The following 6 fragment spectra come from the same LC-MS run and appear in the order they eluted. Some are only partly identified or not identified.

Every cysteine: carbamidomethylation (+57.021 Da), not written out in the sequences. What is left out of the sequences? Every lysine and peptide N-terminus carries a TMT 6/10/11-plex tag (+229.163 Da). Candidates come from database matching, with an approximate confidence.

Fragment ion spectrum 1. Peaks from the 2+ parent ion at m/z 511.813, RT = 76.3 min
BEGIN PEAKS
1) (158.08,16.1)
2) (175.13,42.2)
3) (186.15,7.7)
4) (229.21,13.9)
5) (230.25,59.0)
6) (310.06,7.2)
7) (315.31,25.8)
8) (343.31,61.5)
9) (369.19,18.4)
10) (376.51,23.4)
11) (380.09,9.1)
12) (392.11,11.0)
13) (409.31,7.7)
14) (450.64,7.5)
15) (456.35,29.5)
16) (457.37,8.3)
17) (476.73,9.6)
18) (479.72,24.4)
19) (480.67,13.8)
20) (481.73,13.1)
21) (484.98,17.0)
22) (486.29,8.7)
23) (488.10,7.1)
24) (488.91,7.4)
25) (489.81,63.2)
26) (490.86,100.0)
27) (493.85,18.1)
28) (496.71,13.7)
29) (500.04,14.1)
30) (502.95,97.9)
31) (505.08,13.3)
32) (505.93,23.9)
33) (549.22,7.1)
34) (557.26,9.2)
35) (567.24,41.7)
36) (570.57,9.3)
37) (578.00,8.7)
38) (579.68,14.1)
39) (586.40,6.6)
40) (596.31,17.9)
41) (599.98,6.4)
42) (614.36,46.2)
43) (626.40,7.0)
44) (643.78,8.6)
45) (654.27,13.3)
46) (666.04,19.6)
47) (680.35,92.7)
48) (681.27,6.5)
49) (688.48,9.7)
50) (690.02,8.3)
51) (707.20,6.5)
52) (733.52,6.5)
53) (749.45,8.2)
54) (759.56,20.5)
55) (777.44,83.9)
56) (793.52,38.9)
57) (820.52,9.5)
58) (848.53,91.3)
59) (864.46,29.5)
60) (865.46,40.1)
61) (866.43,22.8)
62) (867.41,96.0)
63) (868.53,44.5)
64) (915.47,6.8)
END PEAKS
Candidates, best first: {"LLGTYAR": "favoured"}
Measured neutral mass: 1021.611 Da
Peak assignments:
BEGIN PEAKS
1) (158.08,16.1) (y1-17)
2) (175.13,42.2) (y1)
3) (186.15,7.7) (unassigned)
4) (229.21,13.9) (unassigned)
5) (230.25,59.0) (unassigned)
6) (310.06,7.2) (unassigned)
7) (315.31,25.8) (a1)
8) (343.31,61.5) (b1)
9) (369.19,18.4) (unassigned)
10) (376.51,23.4) (unassigned)
11) (380.09,9.1) (unassigned)
12) (392.11,11.0) (unassigned)
13) (409.31,7.7) (y3)
14) (450.64,7.5) (unassigned)
15) (456.35,29.5) (b2)
16) (457.37,8.3) (b2+i)
17) (476.73,9.6) (unassigned)
18) (479.72,24.4) (unassigned)
19) (480.67,13.8) (unassigned)
20) (481.73,13.1) (unassigned)
21) (484.98,17.0) (unassigned)
22) (486.29,8.7) (unassigned)
23) (488.10,7.1) (unassigned)
24) (488.91,7.4) (unassigned)
25) (489.81,63.2) (unassigned)
26) (490.86,100.0) (unassigned)
27) (493.85,18.1) (unassigned)
28) (496.71,13.7) (unassigned)
29) (500.04,14.1) (unassigned)
30) (502.95,97.9) (precursor-18^2)
31) (505.08,13.3) (unassigned)
32) (505.93,23.9) (unassigned)
33) (549.22,7.1) (y5-18)
34) (557.26,9.2) (unassigned)
35) (567.24,41.7) (y5)
36) (570.57,9.3) (unassigned)
37) (578.00,8.7) (unassigned)
38) (579.68,14.1) (unassigned)
39) (586.40,6.6) (a4)
40) (596.31,17.9) (b4-18)
41) (599.98,6.4) (unassigned)
42) (614.36,46.2) (b4)
43) (626.40,7.0) (unassigned)
44) (643.78,8.6) (unassigned)
45) (654.27,13.3) (unassigned)
46) (666.04,19.6) (unassigned)
47) (680.35,92.7) (y6)
48) (681.27,6.5) (y6+i)
49) (688.48,9.7) (unassigned)
50) (690.02,8.3) (unassigned)
51) (707.20,6.5) (unassigned)
52) (733.52,6.5) (unassigned)
53) (749.45,8.2) (a5)
54) (759.56,20.5) (unassigned)
55) (777.44,83.9) (b5)
56) (793.52,38.9) (unassigned)
57) (820.52,9.5) (a6)
58) (848.53,91.3) (b6)
59) (864.46,29.5) (unassigned)
60) (865.46,40.1) (unassigned)
61) (866.43,22.8) (unassigned)
62) (867.41,96.0) (unassigned)
63) (868.53,44.5) (unassigned)
64) (915.47,6.8) (unassigned)
END PEAKS

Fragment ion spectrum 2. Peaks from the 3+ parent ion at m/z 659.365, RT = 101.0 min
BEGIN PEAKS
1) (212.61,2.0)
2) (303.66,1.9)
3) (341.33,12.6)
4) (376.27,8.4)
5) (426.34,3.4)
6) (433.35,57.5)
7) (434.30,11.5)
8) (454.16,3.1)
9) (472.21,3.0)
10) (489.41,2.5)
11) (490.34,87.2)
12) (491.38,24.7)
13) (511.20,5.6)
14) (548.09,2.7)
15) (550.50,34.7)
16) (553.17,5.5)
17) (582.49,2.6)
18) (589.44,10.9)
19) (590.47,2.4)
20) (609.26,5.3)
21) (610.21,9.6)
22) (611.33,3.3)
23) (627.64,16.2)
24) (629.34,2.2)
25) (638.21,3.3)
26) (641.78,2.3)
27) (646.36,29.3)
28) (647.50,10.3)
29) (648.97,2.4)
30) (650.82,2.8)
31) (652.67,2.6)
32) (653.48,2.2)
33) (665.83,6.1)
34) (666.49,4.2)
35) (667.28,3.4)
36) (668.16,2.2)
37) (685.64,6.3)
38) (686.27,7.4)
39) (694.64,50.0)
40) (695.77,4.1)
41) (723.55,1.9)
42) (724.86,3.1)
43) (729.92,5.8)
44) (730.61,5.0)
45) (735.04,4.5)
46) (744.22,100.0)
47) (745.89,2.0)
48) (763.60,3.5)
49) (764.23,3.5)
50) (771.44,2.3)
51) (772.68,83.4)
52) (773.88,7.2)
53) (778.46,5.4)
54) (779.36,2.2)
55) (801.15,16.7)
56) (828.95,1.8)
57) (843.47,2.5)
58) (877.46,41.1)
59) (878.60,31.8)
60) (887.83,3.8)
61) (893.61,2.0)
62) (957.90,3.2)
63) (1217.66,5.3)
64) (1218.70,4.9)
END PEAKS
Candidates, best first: unidentified
Measured neutral mass: 1975.073 Da

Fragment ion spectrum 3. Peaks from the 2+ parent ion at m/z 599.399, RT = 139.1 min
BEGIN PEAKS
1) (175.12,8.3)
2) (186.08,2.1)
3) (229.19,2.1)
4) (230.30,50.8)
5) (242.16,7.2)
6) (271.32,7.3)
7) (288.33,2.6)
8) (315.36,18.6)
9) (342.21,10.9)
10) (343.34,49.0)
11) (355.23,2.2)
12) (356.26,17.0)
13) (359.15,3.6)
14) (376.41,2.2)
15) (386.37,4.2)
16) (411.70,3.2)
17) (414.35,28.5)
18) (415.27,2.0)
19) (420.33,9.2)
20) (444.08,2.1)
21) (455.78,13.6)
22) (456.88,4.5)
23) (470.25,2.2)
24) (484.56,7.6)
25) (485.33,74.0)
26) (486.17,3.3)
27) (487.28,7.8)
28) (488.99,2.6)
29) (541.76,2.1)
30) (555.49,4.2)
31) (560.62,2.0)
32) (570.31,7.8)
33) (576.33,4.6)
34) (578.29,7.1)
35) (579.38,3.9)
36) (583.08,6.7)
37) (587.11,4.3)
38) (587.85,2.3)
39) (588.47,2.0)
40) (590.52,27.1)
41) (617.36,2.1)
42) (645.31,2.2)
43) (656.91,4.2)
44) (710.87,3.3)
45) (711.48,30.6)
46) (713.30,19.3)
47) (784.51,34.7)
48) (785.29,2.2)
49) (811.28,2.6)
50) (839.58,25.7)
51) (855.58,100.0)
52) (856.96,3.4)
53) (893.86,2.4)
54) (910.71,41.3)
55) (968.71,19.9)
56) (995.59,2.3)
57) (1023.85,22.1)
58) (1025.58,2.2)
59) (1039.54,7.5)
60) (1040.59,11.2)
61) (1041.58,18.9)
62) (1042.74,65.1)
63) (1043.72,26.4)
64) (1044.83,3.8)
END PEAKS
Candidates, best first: {"IAAILQALR": "probable"}
Formula: C52[13C]4H101N14[15N]O13
Calculated monoisotopic mass: 1196.7808 Da
Share of listed intensity explained: 59%
Organism: Paratrimastix pyriformis
Measured neutral mass: 1196.783 Da
Order not fixed by the main ion series: none
Peak assignments:
BEGIN PEAKS
1) (175.12,8.3) (y1)
2) (186.08,2.1) (unassigned)
3) (229.19,2.1) (unassigned)
4) (230.30,50.8) (unassigned)
5) (242.16,7.2) (unassigned)
6) (271.32,7.3) (unassigned)
7) (288.33,2.6) (y2)
8) (315.36,18.6) (a1)
9) (342.21,10.9) (y3-17)
10) (343.34,49.0) (b1)
11) (355.23,2.2) (unassigned)
12) (356.26,17.0) (unassigned)
13) (359.15,3.6) (y3)
14) (376.41,2.2) (unassigned)
15) (386.37,4.2) (a2)
16) (411.70,3.2) (unassigned)
17) (414.35,28.5) (b2)
18) (415.27,2.0) (b2+i)
19) (420.33,9.2) (unassigned)
20) (444.08,2.1) (unassigned)
21) (455.78,13.6) (unassigned)
22) (456.88,4.5) (unassigned)
23) (470.25,2.2) (y4-17)
24) (484.56,7.6) (unassigned)
25) (485.33,74.0) (b3)
26) (486.17,3.3) (b3+i)
27) (487.28,7.8) (y4)
28) (488.99,2.6) (unassigned)
29) (541.76,2.1) (unassigned)
30) (555.49,4.2) (unassigned)
31) (560.62,2.0) (unassigned)
32) (570.31,7.8) (unassigned)
33) (576.33,4.6) (unassigned)
34) (578.29,7.1) (unassigned)
35) (579.38,3.9) (unassigned)
36) (583.08,6.7) (unassigned)
37) (587.11,4.3) (unassigned)
38) (587.85,2.3) (unassigned)
39) (588.47,2.0) (unassigned)
40) (590.52,27.1) (precursor-18^2)
41) (617.36,2.1) (unassigned)
42) (645.31,2.2) (unassigned)
43) (656.91,4.2) (unassigned)
44) (710.87,3.3) (unassigned)
45) (711.48,30.6) (b5)
46) (713.30,19.3) (y6)
47) (784.51,34.7) (y7)
48) (785.29,2.2) (unassigned)
49) (811.28,2.6) (unassigned)
50) (839.58,25.7) (b6)
51) (855.58,100.0) (y8)
52) (856.96,3.4) (unassigned)
53) (893.86,2.4) (unassigned)
54) (910.71,41.3) (b7)
55) (968.71,19.9) (unassigned)
56) (995.59,2.3) (unassigned)
57) (1023.85,22.1) (b8)
58) (1025.58,2.2) (unassigned)
59) (1039.54,7.5) (unassigned)
60) (1040.59,11.2) (unassigned)
61) (1041.58,18.9) (unassigned)
62) (1042.74,65.1) (unassigned)
63) (1043.72,26.4) (unassigned)
64) (1044.83,3.8) (unassigned)
END PEAKS

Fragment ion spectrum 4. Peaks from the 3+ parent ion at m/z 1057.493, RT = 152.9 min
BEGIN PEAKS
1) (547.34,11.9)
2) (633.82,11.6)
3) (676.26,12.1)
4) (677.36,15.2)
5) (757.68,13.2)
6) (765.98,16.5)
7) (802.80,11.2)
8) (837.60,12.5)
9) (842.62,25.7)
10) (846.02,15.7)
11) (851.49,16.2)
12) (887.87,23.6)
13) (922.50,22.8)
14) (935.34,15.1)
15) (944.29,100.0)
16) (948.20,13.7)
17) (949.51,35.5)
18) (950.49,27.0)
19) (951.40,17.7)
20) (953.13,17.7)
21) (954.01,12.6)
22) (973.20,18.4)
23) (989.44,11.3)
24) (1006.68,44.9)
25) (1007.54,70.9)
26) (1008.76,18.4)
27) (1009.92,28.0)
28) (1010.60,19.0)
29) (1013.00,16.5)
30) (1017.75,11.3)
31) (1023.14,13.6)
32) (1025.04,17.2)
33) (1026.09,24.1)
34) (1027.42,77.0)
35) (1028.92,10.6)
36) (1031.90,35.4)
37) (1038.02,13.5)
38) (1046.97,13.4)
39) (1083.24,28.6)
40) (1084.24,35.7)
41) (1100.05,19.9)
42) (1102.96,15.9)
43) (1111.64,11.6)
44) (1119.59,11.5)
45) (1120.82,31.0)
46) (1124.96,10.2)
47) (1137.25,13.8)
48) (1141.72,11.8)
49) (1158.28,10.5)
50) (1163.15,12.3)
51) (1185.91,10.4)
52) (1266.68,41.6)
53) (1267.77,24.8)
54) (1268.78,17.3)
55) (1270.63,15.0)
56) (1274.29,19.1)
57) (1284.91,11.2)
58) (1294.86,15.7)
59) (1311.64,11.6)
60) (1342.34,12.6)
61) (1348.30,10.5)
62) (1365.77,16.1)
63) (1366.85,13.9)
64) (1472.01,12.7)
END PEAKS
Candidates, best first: {"MDTVFCDGCTNCTIFLGPTSGSVFVR": "probable"}
Formula: C133[13C]4H213N34[15N]O43S4
Calculated monoisotopic mass: 3169.4544 Da
Share of listed intensity explained: 20%
Organism: Paratrimastix pyriformis
Measured neutral mass: 3169.457 Da
Order not fixed by the main ion series: M1-D2, T3-V4, F5-I14, P18-R26
Peak assignments:
BEGIN PEAKS
1) (547.34,11.9) (unassigned)
2) (633.82,11.6) (unassigned)
3) (676.26,12.1) (b4)
4) (677.36,15.2) (unassigned)
5) (757.68,13.2) (unassigned)
6) (765.98,16.5) (unassigned)
7) (802.80,11.2) (unassigned)
8) (837.60,12.5) (unassigned)
9) (842.62,25.7) (unassigned)
10) (846.02,15.7) (unassigned)
11) (851.49,16.2) (unassigned)
12) (887.87,23.6) (unassigned)
13) (922.50,22.8) (unassigned)
14) (935.34,15.1) (unassigned)
15) (944.29,100.0) (unassigned)
16) (948.20,13.7) (unassigned)
17) (949.51,35.5) (y9)
18) (950.49,27.0) (y9+i)
19) (951.40,17.7) (unassigned)
20) (953.13,17.7) (b14^2)
21) (954.01,12.6) (unassigned)
22) (973.20,18.4) (unassigned)
23) (989.44,11.3) (unassigned)
24) (1006.68,44.9) (y10)
25) (1007.54,70.9) (unassigned)
26) (1008.76,18.4) (unassigned)
27) (1009.92,28.0) (unassigned)
28) (1010.60,19.0) (unassigned)
29) (1013.00,16.5) (unassigned)
30) (1017.75,11.3) (unassigned)
31) (1023.14,13.6) (unassigned)
32) (1025.04,17.2) (unassigned)
33) (1026.09,24.1) (unassigned)
34) (1027.42,77.0) (unassigned)
35) (1028.92,10.6) (unassigned)
36) (1031.90,35.4) (unassigned)
37) (1038.02,13.5) (unassigned)
38) (1046.97,13.4) (unassigned)
39) (1083.24,28.6) (b16^2)
40) (1084.24,35.7) (unassigned)
41) (1100.05,19.9) (unassigned)
42) (1102.96,15.9) (unassigned)
43) (1111.64,11.6) (b17^2)
44) (1119.59,11.5) (y11)
45) (1120.82,31.0) (unassigned)
46) (1124.96,10.2) (unassigned)
47) (1137.25,13.8) (unassigned)
48) (1141.72,11.8) (unassigned)
49) (1158.28,10.5) (unassigned)
50) (1163.15,12.3) (unassigned)
51) (1185.91,10.4) (unassigned)
52) (1266.68,41.6) (y12)
53) (1267.77,24.8) (y12+i)
54) (1268.78,17.3) (unassigned)
55) (1270.63,15.0) (unassigned)
56) (1274.29,19.1) (unassigned)
57) (1284.91,11.2) (unassigned)
58) (1294.86,15.7) (unassigned)
59) (1311.64,11.6) (unassigned)
60) (1342.34,12.6) (unassigned)
61) (1348.30,10.5) (y24^2)
62) (1365.77,16.1) (unassigned)
63) (1366.85,13.9) (unassigned)
64) (1472.01,12.7) (unassigned)
END PEAKS

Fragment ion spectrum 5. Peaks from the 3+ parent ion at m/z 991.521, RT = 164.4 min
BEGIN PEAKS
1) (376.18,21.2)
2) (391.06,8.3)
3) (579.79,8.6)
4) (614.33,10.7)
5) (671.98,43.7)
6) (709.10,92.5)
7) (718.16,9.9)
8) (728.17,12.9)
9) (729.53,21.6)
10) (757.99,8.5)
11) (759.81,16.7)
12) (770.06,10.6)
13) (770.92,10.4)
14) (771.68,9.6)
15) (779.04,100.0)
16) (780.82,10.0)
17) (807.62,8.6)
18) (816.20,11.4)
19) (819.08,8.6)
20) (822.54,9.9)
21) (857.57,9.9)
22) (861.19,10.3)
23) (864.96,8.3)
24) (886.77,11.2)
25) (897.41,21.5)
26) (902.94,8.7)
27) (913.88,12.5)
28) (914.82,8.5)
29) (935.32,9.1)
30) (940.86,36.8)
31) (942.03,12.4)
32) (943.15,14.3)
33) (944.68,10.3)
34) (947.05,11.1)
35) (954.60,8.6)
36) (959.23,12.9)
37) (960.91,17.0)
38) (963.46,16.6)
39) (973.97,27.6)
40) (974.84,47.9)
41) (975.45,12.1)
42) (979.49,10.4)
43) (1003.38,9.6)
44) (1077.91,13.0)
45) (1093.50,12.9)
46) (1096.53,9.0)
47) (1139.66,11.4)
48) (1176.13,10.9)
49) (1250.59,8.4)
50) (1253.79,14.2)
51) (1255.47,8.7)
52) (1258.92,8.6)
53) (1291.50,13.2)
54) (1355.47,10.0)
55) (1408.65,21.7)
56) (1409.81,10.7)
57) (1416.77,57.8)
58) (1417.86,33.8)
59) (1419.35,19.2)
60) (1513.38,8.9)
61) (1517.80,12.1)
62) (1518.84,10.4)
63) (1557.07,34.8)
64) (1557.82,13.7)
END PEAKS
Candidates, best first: {"STPVDPSPFNALTPPEISIEAYLER": "probable"}
Formula: C132[13C]4H211N30[15N]O43
Calculated monoisotopic mass: 2971.5382 Da
Share of listed intensity explained: 49%
Organism: Paratrimastix pyriformis
Measured neutral mass: 2971.541 Da
Order not fixed by the main ion series: S1-V4, P6-A11, P14-E16, I17-I19, E20-R25
Peak assignments:
BEGIN PEAKS
1) (376.18,21.2) (unassigned)
2) (391.06,8.3) (y6^2)
3) (579.79,8.6) (unassigned)
4) (614.33,10.7) (b4)
5) (671.98,43.7) (b11^2)
6) (709.10,92.5) (y12^2)
7) (718.16,9.9) (unassigned)
8) (728.17,12.9) (unassigned)
9) (729.53,21.6) (b5)
10) (757.99,8.5) (unassigned)
11) (759.81,16.7) (y13^2)
12) (770.06,10.6) (b13-18^2)
13) (770.92,10.4) (unassigned)
14) (771.68,9.6) (unassigned)
15) (779.04,100.0) (b13^2)
16) (780.82,10.0) (unassigned)
17) (807.62,8.6) (unassigned)
18) (816.20,11.4) (y14^2)
19) (819.08,8.6) (unassigned)
20) (822.54,9.9) (unassigned)
21) (857.57,9.9) (unassigned)
22) (861.19,10.3) (unassigned)
23) (864.96,8.3) (unassigned)
24) (886.77,11.2) (unassigned)
25) (897.41,21.5) (unassigned)
26) (902.94,8.7) (unassigned)
27) (913.88,12.5) (unassigned)
28) (914.82,8.5) (unassigned)
29) (935.32,9.1) (unassigned)
30) (940.86,36.8) (b16^2)
31) (942.03,12.4) (unassigned)
32) (943.15,14.3) (unassigned)
33) (944.68,10.3) (unassigned)
34) (947.05,11.1) (unassigned)
35) (954.60,8.6) (unassigned)
36) (959.23,12.9) (unassigned)
37) (960.91,17.0) (unassigned)
38) (963.46,16.6) (y8-17)
39) (973.97,27.6) (unassigned)
40) (974.84,47.9) (unassigned)
41) (975.45,12.1) (unassigned)
42) (979.49,10.4) (unassigned)
43) (1003.38,9.6) (unassigned)
44) (1077.91,13.0) (unassigned)
45) (1093.50,12.9) (y9)
46) (1096.53,9.0) (unassigned)
47) (1139.66,11.4) (b9-18)
48) (1176.13,10.9) (unassigned)
49) (1250.59,8.4) (unassigned)
50) (1253.79,14.2) (b10-18)
51) (1255.47,8.7) (unassigned)
52) (1258.92,8.6) (unassigned)
53) (1291.50,13.2) (unassigned)
54) (1355.47,10.0) (unassigned)
55) (1408.65,21.7) (unassigned)
56) (1409.81,10.7) (unassigned)
57) (1416.77,57.8) (y12)
58) (1417.86,33.8) (y12+i)
59) (1419.35,19.2) (unassigned)
60) (1513.38,8.9) (unassigned)
61) (1517.80,12.1) (y13)
62) (1518.84,10.4) (y13+i)
63) (1557.07,34.8) (b13)
64) (1557.82,13.7) (unassigned)
END PEAKS

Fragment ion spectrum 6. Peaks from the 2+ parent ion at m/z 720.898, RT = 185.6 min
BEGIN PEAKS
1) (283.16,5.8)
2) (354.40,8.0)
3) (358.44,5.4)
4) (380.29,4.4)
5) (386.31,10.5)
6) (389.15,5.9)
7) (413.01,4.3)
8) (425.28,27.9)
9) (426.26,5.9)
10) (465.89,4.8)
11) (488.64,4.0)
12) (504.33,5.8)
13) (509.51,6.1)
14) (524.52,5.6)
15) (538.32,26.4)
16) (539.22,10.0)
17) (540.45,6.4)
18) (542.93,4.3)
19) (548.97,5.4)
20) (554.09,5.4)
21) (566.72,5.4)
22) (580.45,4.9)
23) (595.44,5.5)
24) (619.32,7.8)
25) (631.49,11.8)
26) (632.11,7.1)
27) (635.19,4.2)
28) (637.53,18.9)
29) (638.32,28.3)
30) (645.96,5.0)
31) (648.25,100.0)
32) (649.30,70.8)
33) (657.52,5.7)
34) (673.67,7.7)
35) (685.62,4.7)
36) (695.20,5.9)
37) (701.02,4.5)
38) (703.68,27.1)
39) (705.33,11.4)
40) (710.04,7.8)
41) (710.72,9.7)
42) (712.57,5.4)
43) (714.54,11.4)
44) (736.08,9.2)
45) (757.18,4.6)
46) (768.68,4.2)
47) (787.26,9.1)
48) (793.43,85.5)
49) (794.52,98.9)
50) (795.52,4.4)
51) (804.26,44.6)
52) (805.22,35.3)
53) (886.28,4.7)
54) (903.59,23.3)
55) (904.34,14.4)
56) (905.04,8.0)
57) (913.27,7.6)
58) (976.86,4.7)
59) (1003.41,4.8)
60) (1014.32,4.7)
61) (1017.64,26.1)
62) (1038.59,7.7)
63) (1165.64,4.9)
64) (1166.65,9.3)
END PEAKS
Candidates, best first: no reliable match
Measured neutral mass: 1439.781 Da

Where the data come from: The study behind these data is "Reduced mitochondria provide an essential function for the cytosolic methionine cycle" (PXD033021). The sample originates from Paratrimastix pyriformis. The sample was digested using trypsin. Spectra were acquired by CID fragmentation; the instrument was Orbitrap Fusion. MS2 resolution: low (0.5 m/z tolerance).